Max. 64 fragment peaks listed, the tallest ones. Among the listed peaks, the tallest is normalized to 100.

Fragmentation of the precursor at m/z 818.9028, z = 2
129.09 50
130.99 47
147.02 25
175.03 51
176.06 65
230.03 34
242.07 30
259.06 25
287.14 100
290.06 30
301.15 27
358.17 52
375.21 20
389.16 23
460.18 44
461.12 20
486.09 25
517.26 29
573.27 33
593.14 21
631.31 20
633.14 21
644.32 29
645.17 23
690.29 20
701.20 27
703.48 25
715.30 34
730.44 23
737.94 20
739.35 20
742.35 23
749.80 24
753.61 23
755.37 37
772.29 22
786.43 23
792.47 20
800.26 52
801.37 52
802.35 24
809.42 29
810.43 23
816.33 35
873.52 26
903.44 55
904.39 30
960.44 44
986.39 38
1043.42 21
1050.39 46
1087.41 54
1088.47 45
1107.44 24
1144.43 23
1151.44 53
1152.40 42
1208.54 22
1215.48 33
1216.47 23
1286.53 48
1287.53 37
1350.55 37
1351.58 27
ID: (cam)-TQAQTM(ox)STAALAVDR
Posterior probability: 65%
Close rivals: nothing close
Measured neutral mass: 1635.791 Da
Annotation:
175.03	y1
290.06	y2
389.16	y3
460.18	y4
573.27	y5
644.32	y6
715.30	y7
816.33	y8
903.44	y9
1050.39	y10
1151.44	y11
1350.55	y13
287.14	b2
486.09	b4
631.31	y12-18^2+
130.99	a1
259.06	a2
358.17	b3 or y7^2+
904.39	y9 13C
1152.40	y11 13C
1351.58	y13 13C

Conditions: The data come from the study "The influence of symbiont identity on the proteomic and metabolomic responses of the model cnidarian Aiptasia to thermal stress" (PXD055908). This sample is of Exaiptasia diaphana origin. Sample details: material: host tissue fraction (symbionts removed). Protease: trypsin. For these measurements the instrument was Orbitrap Fusion Lumos and fragmentation was done by HCD. Expect fragment mass errors of up to 0.5 m/z.